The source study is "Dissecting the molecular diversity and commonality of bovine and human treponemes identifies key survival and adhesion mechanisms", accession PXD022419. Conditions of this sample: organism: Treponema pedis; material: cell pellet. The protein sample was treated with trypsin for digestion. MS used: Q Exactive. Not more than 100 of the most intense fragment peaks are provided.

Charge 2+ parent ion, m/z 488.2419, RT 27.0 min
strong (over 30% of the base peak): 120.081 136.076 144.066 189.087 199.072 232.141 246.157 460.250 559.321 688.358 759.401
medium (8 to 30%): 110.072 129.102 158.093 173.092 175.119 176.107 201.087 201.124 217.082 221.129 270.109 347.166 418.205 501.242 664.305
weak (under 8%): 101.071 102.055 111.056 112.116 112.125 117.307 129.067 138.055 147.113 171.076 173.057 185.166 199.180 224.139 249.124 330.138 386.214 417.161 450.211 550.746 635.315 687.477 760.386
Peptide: DTAEVIDGR
Estimated confidence: almost certain
Not ruled out: n/a
PTMs: none
Chemical formula: C39H66N12O17
Calculated monoisotopic mass: 974.4669 Da
Bond coverage: 7 of 8
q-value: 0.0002
Protein match: Methyl-accepting chemotaxis protein (TPE_1979, S6A117)
Location: 52-60
Neutral mass: 974.469 Da
Order not fixed by the main ion series: D1-T2
Peak identities: immonium E = 102.06; y(1)-NH3 = 158.09; internal-DG = 173.06; internal-TA = 173.09; y(1) = 175.12; a(2) = 189.09; b(2)-H2O = 199.07; internal-AE = 201.09; b(2) = 217.08; y(2) = 232.14; b(3)-H2O = 270.11; y(3)-NH3 = 330.14; y(3) = 347.17; b(4) = 417.16; y(4) = 460.25; y(5) = 559.32; y(6) = 688.36; y(7) = 759.40